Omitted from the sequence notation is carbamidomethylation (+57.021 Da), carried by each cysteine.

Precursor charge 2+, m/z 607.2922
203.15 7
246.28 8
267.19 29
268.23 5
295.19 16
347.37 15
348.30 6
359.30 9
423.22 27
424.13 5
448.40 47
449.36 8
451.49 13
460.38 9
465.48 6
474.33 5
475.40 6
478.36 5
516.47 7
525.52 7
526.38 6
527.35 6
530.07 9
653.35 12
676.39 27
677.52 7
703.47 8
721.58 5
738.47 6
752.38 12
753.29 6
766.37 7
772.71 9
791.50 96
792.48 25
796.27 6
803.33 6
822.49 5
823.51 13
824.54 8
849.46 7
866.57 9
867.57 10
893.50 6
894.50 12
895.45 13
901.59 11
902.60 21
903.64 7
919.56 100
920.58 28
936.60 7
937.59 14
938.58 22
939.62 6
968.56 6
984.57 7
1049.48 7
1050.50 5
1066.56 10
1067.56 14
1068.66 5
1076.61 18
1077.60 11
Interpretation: M[Oxidation]FQDDITTVK 99%
Cleavages seen: 9 of 9 | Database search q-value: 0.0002 | Neutral mass: 1212.570 Da | Order taken from the database: none
Peak identities: [(919.56, "y8+"), (791.50, "y7+"), (448.40, "y4+"), (267.19, "a2+"), (920.58, "y8+ isotope"), (423.22, "b3+"), (676.39, "y6+"), (792.48, "y7+ isotope"), (295.19, "b2+"), (347.37, "y3+"), (1067.56, "b9+"), (451.49, "y8-H2O++"), (653.35, "b5+"), (1066.56, "y9+"), (867.57, "b7+"), (460.38, "y8++"), (246.28, "y2+"), (449.36, "y4+ isotope"), (766.37, "b6+"), (677.52, "y6+ isotope"), (849.46, "b7-H2O+"), (738.47, "a6+"), (968.56, "b8+"), (1068.66, "b9+ isotope"), (424.13, "b3+ isotope")]

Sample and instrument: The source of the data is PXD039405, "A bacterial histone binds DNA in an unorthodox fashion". Sample details: organism: Bdellovibrio bacteriovorus; material: cells; extract: sucrose gradient top fraction (soluble cytosolic proteins); method: LTQ Orbitrap Velos, CID, 120 min stepped gradient. Protease for the digest: trypsin. Fragmented using CID. Fragment tolerance: 0.5 m/z.